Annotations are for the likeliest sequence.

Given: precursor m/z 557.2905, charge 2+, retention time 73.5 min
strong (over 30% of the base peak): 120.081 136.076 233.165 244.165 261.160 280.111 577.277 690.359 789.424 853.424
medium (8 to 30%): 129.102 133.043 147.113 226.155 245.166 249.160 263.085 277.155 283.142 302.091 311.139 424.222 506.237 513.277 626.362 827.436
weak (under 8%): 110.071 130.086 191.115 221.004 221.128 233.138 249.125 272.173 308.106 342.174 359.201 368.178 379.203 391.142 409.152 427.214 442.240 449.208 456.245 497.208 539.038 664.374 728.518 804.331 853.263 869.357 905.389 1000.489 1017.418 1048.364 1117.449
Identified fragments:
272.173 y_2
359.201 y_3
506.237 y_4
577.277 y_5
690.359 y_6
853.424 y_7
427.214 y_7(2+)
1000.489 y_8
261.160 b_2
424.222 b_3
342.174 y_3-NH3
442.240 y_4-CH4SO
513.277 y_5-CH4SO
626.362 y_6-CH4SO
789.424 y_7-CH4SO
233.165 a_2
249.160 YL-CO internal
277.155 YL internal
283.142 FY-CO internal
311.139 FY internal
120.081 immonium F
136.076 immonium Y
Assignment: LFYLAM(+15.99)SPR
Confidence: 99%
Next best: none
Formula: C52H80N12O13S | Precursor neutral mass: 1112.566 Da

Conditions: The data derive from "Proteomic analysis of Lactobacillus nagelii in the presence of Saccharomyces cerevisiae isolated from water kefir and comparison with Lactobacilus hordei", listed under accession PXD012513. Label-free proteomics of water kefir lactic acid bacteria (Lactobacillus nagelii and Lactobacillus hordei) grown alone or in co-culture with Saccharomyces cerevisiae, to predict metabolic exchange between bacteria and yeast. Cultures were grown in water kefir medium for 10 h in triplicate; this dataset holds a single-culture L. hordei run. The sample: organism: Liquorilactobacillus hordei; strain: TMW 1.1822; material: whole culture cells; treatment: none (single culture); time: 10 hour; medium: water kefir medium. The peptides result from digestion with trypsin. For these measurements the instrument was Q Exactive HF and fragmentation was done by HCD.